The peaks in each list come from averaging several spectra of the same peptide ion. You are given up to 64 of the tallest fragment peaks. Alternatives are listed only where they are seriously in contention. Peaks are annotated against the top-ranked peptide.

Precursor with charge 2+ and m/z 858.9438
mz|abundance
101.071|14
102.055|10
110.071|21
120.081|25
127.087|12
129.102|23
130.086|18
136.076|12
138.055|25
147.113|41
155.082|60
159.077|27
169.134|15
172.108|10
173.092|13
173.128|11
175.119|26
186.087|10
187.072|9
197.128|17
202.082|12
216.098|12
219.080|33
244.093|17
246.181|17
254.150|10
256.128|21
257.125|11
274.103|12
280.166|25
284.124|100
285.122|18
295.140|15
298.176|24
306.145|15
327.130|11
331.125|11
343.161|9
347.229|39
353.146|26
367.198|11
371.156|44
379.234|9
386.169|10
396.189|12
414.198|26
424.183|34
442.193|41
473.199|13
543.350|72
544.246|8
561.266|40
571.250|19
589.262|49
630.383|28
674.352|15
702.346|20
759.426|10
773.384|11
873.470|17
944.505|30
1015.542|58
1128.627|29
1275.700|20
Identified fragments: 102.06 E immonium | 120.08 F immonium | 127.09 a(2) | 129.10 y(1)-H2O | 130.09 y(1)-NH3 | 147.11 y(1) | 155.08 b(2) | 159.08 int SA | 169.13 int PV-CO | 186.09 int AN | 187.07 int GE | 197.13 int PV | 216.10 int NE-CO | 244.09 int NE | 246.18 y(2) | 256.13 a(3) | 257.13 int AAN | 274.10 int GES | 280.17 int PVT-H2O | 284.12 b(3) | 285.12 b(3) M+1 | 298.18 int PVT | 306.15 int SAF | 331.13 int NES | 343.16 a(4) | 347.23 y(3) | 353.15 b(4)-H2O | 371.16 b(4) | 386.17 int AANE | 414.20 a(5) | 424.18 b(5)-H2O | 442.19 b(5) | 543.35 y(5) | 561.27 a(6) | 571.25 b(6)-H2O | 589.26 b(6) | 630.38 y(6) | 674.35 a(7) | 702.35 b(7) | 759.43 y(7) | 773.38 b(8) | 873.47 y(8) | 944.51 y(9) | 1015.54 y(10) | 1128.63 y(11) | 1275.70 y(12)
Likeliest peptide: PGESAFIAANESPVTVK (99%)
Explained intensity: 82%
Protein's organism: Escherichia coli

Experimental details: Sample organism: Escherichia coli. Fragmentation method: HCD.